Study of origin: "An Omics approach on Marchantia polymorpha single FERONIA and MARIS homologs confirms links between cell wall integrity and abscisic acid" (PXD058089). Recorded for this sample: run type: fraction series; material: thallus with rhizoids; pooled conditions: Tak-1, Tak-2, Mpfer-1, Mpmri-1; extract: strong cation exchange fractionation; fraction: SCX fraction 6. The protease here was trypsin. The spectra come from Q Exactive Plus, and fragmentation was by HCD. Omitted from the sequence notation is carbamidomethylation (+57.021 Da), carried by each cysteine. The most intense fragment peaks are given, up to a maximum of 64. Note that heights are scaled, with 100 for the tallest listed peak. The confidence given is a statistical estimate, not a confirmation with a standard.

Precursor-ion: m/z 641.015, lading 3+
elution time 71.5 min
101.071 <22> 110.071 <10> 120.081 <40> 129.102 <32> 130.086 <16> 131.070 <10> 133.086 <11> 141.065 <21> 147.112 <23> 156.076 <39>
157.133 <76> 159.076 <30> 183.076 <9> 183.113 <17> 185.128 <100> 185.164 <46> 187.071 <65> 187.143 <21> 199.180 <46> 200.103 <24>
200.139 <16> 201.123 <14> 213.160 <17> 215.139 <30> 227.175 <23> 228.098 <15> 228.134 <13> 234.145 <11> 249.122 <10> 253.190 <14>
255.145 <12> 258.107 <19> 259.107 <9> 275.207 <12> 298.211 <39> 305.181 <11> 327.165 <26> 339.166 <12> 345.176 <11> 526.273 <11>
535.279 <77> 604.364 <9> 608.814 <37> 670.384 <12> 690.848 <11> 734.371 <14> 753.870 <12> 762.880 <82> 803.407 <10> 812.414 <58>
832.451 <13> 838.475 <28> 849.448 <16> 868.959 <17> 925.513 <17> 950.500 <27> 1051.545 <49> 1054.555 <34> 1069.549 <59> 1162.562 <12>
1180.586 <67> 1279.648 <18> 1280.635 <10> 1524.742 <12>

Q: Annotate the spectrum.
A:
b2 185.128
y14(2+) 762.880
a2 157.133
y10 1180.586
y15(2+) 812.414
y9 1051.545
internal-IV-28 185.164
b3 298.211
y1-18 129.102
y8 950.500
y1 147.112
y11 1279.648
internal-IV 213.160
y16(2+) 868.959
internal-TV-18 183.113
y7 849.448
y1-17 130.086
y13(2+) 734.371
internal-TV 201.123
y14-18(2+) 753.870
y2 275.207
y14 1524.742
internal-VGST 345.176
y9(2+) 526.273
y12(2+) 690.848
y15-18(2+) 803.407
y5 604.364

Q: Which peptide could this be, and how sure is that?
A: LAIVGSTVETTNMSELKK
P(correct): 0.99
Alternatives: none in contention